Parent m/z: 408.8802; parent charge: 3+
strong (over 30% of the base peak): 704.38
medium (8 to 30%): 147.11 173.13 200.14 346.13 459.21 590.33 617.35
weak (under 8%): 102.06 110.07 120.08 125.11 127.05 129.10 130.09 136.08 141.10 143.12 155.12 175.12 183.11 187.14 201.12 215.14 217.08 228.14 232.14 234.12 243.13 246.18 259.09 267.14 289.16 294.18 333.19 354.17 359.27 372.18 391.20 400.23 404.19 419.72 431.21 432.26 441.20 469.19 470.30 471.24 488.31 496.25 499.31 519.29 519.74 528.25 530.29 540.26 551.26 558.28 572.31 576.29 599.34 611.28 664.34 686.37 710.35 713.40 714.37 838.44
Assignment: GDTIKVDYTGR (90%)
PTMs: none; Formula: C52H85N15O19; Calculated monoisotopic mass: 1223.6146 Da; Backbone bonds with an ion: 7 of 10; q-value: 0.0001; Protein's organism: Methanococcus maripaludis; Stretches of unproven order: G1-I4
Fragment ions: 175.12 y1; 232.14 y2; 333.19 y3; 496.25 y4; 611.28 y5; 710.35 y6; 838.44 y7; 419.72 y7^2; 136.08 imm(Y)

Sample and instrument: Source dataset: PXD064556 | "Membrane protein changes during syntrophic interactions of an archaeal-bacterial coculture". The study covers Nitratidesulfovibrio vulgaris str. Hildenborough and Methanococcus maripaludis S2. Conditions of this sample: treatment: monoculture; material: whole cells; medium: CCMA medium, anaerobic, 37 °C; time: stationary phase. Protease: trypsin. Instrument: Orbitrap Exploris 480 (fragmentation by HCD).